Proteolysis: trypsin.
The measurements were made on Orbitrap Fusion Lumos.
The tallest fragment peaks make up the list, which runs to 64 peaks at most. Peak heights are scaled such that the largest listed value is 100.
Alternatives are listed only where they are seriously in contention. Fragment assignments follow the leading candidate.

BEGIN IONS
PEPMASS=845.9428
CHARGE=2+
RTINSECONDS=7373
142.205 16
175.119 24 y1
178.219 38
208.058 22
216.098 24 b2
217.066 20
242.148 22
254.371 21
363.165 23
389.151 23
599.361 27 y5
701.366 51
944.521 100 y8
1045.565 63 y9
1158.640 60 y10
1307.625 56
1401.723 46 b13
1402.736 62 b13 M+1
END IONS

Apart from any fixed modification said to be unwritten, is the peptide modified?
The answer is no.

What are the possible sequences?
1. TNMSVLTPFTPVIDR, very strong, 99%

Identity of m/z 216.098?
m/z 216.098 is assigned as b2, that is, the first 2 residues (TN), charge 1+.